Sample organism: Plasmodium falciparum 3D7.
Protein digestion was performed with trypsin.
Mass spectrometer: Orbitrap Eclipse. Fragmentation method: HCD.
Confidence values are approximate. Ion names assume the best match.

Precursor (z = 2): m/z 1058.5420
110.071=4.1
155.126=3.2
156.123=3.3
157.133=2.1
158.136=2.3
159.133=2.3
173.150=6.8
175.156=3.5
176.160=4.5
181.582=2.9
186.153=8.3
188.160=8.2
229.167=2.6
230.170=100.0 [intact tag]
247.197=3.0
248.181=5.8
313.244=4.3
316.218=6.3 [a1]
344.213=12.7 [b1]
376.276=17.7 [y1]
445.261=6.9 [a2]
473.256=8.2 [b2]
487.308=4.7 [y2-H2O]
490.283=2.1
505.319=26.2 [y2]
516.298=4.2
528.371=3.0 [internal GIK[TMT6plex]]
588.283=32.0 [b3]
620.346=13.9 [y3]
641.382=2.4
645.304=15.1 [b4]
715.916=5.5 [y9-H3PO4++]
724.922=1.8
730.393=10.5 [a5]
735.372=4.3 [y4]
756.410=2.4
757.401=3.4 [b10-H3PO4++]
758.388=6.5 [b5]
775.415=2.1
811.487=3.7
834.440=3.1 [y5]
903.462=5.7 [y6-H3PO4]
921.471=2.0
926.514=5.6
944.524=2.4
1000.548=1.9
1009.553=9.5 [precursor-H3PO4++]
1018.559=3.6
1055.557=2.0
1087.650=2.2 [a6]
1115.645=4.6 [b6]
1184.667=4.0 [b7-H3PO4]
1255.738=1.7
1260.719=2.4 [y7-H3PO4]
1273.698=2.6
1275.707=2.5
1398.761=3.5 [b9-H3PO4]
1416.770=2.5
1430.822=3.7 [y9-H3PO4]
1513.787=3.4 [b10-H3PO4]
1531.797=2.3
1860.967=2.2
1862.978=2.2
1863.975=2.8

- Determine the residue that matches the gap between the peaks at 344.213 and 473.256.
  They sit 129.043 apart, and that matches glutamate (E) (residue mass 129.043).

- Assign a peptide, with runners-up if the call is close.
  [TMT6plex]-NEDGIK[TMT6plex]S[Phospho]VDDEK[TMT6plex]
Assignment confidence: near certain, 99%

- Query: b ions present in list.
  b1, b2, b3, b4, b5 and b6.